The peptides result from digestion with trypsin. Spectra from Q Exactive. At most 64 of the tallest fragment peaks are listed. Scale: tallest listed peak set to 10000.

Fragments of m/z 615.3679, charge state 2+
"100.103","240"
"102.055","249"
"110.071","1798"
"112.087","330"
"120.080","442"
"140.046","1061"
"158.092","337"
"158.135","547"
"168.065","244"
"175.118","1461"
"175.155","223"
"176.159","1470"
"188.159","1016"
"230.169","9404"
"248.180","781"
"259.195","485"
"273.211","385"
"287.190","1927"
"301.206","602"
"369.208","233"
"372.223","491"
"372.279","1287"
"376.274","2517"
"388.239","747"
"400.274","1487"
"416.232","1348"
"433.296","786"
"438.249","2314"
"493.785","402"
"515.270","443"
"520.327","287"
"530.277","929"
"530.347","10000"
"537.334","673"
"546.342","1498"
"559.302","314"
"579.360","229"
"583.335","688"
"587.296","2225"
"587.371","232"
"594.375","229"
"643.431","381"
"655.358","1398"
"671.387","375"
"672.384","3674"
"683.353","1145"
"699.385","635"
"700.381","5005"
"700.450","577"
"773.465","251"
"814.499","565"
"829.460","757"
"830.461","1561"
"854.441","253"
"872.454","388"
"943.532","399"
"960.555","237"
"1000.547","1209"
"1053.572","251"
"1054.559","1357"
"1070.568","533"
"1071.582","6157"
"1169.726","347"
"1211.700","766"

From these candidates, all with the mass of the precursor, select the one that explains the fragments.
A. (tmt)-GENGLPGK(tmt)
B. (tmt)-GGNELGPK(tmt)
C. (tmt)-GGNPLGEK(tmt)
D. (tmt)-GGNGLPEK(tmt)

A, that is, (tmt)-GENGLPGK(tmt).

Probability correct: 99%
Peak labels: y3 530.347, cleaved tag 230.169, b5 700.381, a5 672.384, y1 376.274, b4 587.296, b1 287.190, b2 416.232, b5-17 683.353, b3 530.277, y2 433.296, a2 388.239, y5 700.450, y6 814.499, a1 259.195, y7 943.532, y4 643.431, a4 559.302, imm. E 102.055